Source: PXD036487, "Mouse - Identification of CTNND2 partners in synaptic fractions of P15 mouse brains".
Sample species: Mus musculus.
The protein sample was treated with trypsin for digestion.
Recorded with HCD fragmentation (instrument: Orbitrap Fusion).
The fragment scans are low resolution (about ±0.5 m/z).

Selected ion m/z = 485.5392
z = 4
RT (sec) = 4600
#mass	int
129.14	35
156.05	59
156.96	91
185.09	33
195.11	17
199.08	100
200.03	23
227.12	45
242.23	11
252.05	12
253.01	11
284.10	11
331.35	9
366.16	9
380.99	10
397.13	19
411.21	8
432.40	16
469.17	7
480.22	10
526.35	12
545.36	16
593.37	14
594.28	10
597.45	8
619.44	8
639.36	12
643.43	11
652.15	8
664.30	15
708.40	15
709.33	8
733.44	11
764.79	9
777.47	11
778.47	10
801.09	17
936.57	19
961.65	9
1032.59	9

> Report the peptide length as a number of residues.
It contains 17 residues.

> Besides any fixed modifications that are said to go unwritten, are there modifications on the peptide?
No, none.

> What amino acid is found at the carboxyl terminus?
That is histidine (H).

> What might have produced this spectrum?
IILAILDHNPSILEIKH
Probability: 99%

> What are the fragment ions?
199.08  a2 or y3^2
156.05  y1
227.12  b2
936.57  y8
397.13  y3
708.40  y12^2
526.35  y4
639.36  y5
284.10  y2
1032.59  y9-H2O
764.79  y13^2
411.21  b4
652.15  y11^2
619.44  b6-H2O
469.17  y8^2

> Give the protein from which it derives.
Rab11 family-interacting protein 4 (Rab11fip4, Q8BQP8), residues 619 to 635.

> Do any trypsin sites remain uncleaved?
1; cleavage was missed after K16.